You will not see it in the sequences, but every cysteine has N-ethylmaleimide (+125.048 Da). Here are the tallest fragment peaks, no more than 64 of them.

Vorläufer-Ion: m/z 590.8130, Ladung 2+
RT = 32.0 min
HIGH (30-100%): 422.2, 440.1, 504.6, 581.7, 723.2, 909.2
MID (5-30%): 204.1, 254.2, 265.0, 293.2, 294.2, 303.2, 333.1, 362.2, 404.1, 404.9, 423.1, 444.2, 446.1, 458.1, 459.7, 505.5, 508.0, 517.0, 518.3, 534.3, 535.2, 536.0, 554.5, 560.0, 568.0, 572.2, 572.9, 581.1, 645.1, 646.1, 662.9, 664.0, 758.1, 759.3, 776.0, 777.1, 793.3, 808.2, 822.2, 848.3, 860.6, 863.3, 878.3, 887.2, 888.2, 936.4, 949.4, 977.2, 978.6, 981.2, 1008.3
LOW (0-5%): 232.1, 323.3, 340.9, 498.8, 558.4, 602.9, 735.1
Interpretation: ATVSVYNIEGK [secure]
Calculated mass: 1179.6136 Da; Precursor error: -1.8 ppm; Cleavages seen: 8 of 10
Fragment assignments: {"340.9": "b4-H2O+", "440.1": "b5-H2O+", "446.1": "y4+", "458.1": "b5+", "504.6": "y9++", "560.0": "y5+", "581.7": "parent-H2O++", "723.2": "y6+", "735.1": "b7+", "822.2": "y7+", "848.3": "b8+", "909.2": "y8+", "949.4": "a9+", "977.2": "b9+", "1008.3": "y9+"}

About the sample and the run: Proteins were subjected to digestion with trypsin. Fragmentation was carried out by CID, with Orbitrap Fusion Lumos as the instrument. Fragment tolerance: 0.5 m/z.